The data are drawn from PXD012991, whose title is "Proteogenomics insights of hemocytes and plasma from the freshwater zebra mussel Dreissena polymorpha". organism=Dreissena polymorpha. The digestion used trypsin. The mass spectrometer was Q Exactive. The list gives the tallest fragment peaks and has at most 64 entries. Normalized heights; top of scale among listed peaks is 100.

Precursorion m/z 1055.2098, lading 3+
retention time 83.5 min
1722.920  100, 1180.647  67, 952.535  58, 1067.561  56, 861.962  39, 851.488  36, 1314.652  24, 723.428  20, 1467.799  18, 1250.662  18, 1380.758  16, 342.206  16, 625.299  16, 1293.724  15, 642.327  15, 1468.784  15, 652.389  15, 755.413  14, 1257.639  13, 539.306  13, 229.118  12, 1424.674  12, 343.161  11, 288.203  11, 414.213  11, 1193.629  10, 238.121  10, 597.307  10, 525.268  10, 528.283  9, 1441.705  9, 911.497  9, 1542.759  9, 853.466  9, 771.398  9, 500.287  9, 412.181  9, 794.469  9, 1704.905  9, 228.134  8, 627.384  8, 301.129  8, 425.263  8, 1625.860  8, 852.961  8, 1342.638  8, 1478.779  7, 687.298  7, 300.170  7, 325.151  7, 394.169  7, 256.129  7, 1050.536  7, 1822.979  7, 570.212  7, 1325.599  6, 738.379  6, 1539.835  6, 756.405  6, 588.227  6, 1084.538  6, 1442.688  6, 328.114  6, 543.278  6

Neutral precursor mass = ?
3162.608 Da, the result of (m/z minus 1.00728) times 3.

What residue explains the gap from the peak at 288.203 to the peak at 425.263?
The residue mass of histidine (H) is 137.059, which matches the gap of 137.060.

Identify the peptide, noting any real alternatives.
LDLWNLNQDTEVPSASSILDTGAALNHLR (confidence 0.99)

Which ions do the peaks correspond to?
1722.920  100 y17, 1180.647  67 y11, 952.535  58 y9, 1067.561  56 y10, 861.962  39 y17++, 851.488  36 y8, 1314.652  24 none, 723.428  20 y6, 1467.799  18 y14, 1250.662  18 none, 1380.758  16 y13, 342.206  16 b3, 625.299  16 b5-NH3, 1293.724  15 y12, 642.327  15 b5, 1468.784  15 none, 652.389  15 y5, 755.413  14 b6, 1257.639  13 none, 539.306  13 y4, 229.118  12 b2, 1424.674  12 b12-NH3, 343.161  11 internal PSAS, 288.203  11 y2, 414.213  11 internal LWN, 1193.629  10 none, 238.121  10 internal PSA-H2O, 597.307  10 none, 525.268  10 none, 528.283  9 b4, 1441.705  9 b12, 911.497  9 y18++, 1542.759  9 none, 853.466  9 y17-H2O++ isotope, 771.398  9 none, 500.287  9 a4, 412.181  9 none, 794.469  9 y7, 1704.905  9 y17-H2O, 228.134  8 internal NL, 627.384  8 none, 301.129  8 internal WN, 425.263  8 y3, 1625.860  8 y16, 852.961  8 y17-H2O++, 1342.638  8 b11, 1478.779  7 none, 687.298  7 none, 300.170  7 internal LW, 325.151  7 none, 394.169  7 none, 256.129  7 internal PSA, 1050.536  7 y10-NH3, 1822.979  7 none, 570.212  7 none, 1325.599  6 b11-NH3, 738.379  6 b6-NH3, 1539.835  6 none, 756.405  6 none, 588.227  6 none, 1084.538  6 none, 1442.688  6 none, 328.114  6 none, 543.278  6 internal PSASSI

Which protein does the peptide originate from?
Cytoplasmic dynein 1 intermediate chain 2 (DPMN_031507, A0A9D4RI41), residues 396 to 424.

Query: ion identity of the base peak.
Peak at m/z 1722.920, assigned y17: the last 17 residues (PSASSILDTGAALNHLR), charge 1+.

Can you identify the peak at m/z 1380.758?
m/z 1380.758 is identified as y13, representing the last 13 residues (SILDTGAALNHLR), charge 1+.

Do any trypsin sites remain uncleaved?
Zero missed sites.